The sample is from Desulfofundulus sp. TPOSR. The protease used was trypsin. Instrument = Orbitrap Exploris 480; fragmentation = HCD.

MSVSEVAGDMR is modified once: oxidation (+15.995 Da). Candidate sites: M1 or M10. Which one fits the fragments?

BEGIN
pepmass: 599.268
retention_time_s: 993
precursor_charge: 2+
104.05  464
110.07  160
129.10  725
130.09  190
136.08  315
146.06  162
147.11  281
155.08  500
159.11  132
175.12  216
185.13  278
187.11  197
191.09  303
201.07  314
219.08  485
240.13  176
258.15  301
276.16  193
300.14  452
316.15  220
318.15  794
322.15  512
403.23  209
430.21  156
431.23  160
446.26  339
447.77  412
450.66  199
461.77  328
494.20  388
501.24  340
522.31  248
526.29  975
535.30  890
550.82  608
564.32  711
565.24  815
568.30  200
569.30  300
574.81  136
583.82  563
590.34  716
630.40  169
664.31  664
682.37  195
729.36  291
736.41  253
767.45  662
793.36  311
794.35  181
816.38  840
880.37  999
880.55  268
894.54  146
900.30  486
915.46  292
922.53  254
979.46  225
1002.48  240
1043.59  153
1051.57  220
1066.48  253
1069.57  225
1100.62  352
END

Checked against b3 at 318.15, y5 at 565.24 and y8 at 880.37: M10 fits, no fit for M1. The modified residue is M10: MSVSEVAGDM(ox)R.

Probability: 99%
Annotated peaks: 175.12 y1, 322.15 y2, 494.20 y4, 565.24 y5, 664.31 y6, 793.36 y7, 880.37 y8, 979.46 y9, 1066.48 y10, 219.08 b2, 318.15 b3, 430.21 y4-CH4SO, 501.24 y5-CH4SO, 729.36 y7-CH4SO, 816.38 y8-CH4SO, 915.46 y9-CH4SO, 201.07 b2-H2O, 300.14 b3-H2O, 191.09 a2, 316.15 VSE internal, 104.05 imm M